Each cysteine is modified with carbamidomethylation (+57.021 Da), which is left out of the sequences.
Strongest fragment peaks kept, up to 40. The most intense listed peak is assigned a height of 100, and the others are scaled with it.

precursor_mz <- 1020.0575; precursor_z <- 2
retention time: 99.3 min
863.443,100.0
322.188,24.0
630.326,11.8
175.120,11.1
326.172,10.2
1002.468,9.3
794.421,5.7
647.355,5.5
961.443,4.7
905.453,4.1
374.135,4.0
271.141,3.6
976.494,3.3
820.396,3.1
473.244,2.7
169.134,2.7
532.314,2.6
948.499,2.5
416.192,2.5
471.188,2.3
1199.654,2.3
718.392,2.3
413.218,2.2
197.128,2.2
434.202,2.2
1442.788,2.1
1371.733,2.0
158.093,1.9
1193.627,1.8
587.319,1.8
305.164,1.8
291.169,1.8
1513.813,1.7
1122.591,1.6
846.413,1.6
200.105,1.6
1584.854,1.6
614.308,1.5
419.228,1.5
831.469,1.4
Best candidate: AQALAAAATAHLNAALYELR
How sure: 90%
Formula: C90H147N27O27 | Theoretical neutral mass: 2038.0960 Da | Precursor error: +2.2 ppm | Explained intensity: 11% | Bond coverage: 8 of 19 | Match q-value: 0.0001 | Neutral mass: 2038.100 Da
Annotated peaks: 175.12 [y1+], 1199.65 [y10+], 1371.73 [y12+], 1442.79 [y13+], 1513.81 [y14+], 1584.85 [y15+], 200.11 [b2+], 271.14 [b3+], 158.09 [y1-NH3+]
Likely co-fragmented peptide: MNCM[+15.9949]EYAYQLWLQGSK (2+, m/z 1019.44): 291.17 [y3+], 419.23 [y4+], 532.31 [y5+], 718.39 [y6+], 831.47 [y7+], 1122.59 [y9+], 1193.63 [y10+]

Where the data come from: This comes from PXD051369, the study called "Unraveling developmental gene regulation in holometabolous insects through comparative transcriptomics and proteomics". The sample is from Bombyx mori. Conditions of this sample: material: whole animal; time: pupa, day 3 post-pupation; stage: pupa. Proteolytic enzyme: trypsin. Spectra were acquired by HCD fragmentation; the instrument was Orbitrap Exploris 480.